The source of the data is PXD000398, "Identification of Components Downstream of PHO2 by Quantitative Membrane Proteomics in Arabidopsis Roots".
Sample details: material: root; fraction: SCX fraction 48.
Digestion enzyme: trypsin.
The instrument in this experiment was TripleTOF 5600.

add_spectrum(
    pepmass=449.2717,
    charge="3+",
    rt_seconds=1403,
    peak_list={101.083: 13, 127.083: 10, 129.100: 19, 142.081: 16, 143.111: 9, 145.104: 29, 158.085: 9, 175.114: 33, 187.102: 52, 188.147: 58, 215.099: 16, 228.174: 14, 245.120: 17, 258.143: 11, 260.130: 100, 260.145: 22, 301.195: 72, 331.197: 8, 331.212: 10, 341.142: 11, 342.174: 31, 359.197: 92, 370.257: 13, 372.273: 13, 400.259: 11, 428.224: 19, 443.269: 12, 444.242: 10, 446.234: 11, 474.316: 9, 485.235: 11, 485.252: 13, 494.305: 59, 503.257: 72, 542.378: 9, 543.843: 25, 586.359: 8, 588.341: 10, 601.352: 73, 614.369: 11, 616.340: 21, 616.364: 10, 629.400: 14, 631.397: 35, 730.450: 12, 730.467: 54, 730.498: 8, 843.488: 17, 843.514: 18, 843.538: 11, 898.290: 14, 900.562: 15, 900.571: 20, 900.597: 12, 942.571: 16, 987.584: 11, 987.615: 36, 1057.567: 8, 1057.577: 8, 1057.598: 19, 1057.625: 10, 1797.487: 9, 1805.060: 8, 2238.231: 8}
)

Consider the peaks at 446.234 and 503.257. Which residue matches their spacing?
Peak-to-peak difference 57.023; matches glycine (G), residue mass 57.021.

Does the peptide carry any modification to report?
Yes, specifically an iTRAQ 4-plex tag on the N-terminus and an iTRAQ 4-plex tag on K7.

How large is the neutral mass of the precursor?
By the relation M = (m/z − 1.00728) × 3, M is 1344.793 Da.

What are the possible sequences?
[+144.1021]-DVSGIVK[+144.1021]PSR - high, 99%

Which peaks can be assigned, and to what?
- y2-NH3, 245.120
- SGI internal, 258.143
- a2, 331.212
- y3-NH3, 342.174
- y3, 359.197
- b3-H2O, 428.224
- prec-H2O+++, 443.269
- b3, 446.234
- b4-H2O, 485.252
- b7++, 494.305
- b4, 503.257
- GIVK[+144.1021] internal, 542.378
- y9++, 543.843
- a5, 588.341
- y4-NH3, 614.369
- b5, 616.340
- y4, 631.397
- y5, 730.467
- y6, 843.538
- y7, 900.571
- b7, 987.615

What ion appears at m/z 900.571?
Peak at m/z 900.571, assigned y7: the last 7 residues (GIVKPSR), charge 1+.

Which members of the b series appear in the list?
b3, b4, b5 and b7.

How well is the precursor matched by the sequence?
Calculated m/z 449.2729 implies an error of -2.7 ppm.